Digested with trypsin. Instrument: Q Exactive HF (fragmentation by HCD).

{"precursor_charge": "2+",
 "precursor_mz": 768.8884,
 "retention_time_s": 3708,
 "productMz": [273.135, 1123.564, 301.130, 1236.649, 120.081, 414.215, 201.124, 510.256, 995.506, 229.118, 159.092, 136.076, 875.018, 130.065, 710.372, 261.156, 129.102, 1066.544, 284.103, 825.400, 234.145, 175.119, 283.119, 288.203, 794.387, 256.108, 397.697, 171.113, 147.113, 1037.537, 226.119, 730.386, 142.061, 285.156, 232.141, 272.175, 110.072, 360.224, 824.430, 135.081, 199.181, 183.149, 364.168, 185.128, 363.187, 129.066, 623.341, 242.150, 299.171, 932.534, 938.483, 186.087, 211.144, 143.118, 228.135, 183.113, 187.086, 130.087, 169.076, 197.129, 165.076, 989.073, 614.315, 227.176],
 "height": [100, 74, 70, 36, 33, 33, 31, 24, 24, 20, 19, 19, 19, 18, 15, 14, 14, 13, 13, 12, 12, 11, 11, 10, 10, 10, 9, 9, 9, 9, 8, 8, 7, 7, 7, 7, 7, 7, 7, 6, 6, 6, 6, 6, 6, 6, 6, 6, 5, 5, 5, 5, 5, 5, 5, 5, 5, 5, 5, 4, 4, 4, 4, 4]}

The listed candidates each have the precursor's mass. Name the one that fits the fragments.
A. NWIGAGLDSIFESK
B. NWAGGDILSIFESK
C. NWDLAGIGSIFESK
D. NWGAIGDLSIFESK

Option A, NWIGAGLDSIFESK.

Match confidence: 99%
Peak identities: 120.081: immonium F, 129.066: int(GA), 129.102: y1-H2O, 130.087: y1-NH3, 143.118: int(IG-CO), 147.113: y1, 159.092: immonium W, 171.113: int(IG), 183.113: int(SI-H2O), 186.087: int(GAG), 201.124: int(SI), 229.118: int(LD), 234.145: y2, 242.150: int(IGA), 273.135: a2, 283.119: b2-H2O, 284.103: b2-NH3, 299.171: int(IGAG), 301.130: b2, 363.187: y3, 414.215: b3, 510.256: y4, 623.341: y5, 710.372: y6, 825.400: y7, 938.483: y8, 995.506: y9, 1066.544: y10, 1123.564: y11, 1236.649: y12